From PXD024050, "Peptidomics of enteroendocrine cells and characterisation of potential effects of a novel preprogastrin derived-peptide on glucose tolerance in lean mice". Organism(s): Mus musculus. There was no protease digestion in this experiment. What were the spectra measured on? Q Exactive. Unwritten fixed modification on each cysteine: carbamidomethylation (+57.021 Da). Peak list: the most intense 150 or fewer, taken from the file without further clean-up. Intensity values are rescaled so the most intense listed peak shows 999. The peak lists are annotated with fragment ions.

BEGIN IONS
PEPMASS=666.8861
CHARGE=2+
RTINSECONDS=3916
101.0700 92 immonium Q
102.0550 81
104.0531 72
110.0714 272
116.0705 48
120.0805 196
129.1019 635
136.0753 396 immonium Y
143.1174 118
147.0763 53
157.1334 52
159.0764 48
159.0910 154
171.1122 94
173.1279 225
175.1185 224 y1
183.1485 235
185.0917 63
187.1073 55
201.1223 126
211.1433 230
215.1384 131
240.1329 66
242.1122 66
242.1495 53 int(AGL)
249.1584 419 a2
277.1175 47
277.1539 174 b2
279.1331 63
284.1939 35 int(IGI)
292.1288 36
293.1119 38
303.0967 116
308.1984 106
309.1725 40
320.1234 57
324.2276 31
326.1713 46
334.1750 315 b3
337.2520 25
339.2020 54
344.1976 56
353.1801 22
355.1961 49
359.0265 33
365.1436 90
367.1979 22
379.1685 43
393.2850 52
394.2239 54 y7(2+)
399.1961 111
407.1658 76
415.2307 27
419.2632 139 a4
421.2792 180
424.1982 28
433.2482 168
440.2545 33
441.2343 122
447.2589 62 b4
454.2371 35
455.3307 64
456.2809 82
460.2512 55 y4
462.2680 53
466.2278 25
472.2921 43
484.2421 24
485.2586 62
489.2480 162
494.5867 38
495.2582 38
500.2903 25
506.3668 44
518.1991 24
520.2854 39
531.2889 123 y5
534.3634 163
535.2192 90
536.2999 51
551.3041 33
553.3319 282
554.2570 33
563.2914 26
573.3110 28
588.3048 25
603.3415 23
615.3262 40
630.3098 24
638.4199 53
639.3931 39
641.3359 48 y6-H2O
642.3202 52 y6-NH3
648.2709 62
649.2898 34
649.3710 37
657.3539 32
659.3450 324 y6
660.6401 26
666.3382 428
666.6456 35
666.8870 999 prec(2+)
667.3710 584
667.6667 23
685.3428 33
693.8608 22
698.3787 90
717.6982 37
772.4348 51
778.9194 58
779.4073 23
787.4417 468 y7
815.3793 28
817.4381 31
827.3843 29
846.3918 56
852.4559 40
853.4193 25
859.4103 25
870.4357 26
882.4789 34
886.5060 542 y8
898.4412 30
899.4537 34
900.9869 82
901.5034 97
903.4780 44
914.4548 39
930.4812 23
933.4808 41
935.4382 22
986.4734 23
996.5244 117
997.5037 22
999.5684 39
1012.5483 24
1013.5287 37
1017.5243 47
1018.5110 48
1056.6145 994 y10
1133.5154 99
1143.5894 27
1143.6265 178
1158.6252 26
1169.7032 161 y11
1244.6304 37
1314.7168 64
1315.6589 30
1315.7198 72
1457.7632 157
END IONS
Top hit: YIGIVKQAGLDR
Certainty: 99%
Modified residues: none
Elemental formula: C60H101N17O17
Theoretical neutral mass: 1331.7561 Da
Error: +1.1 ppm
Explained intensity: 37%
Bond coverage: 9 of 11
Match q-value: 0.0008
Precursor neutral mass: 1331.758 Da
Order taken from the database: G9-D11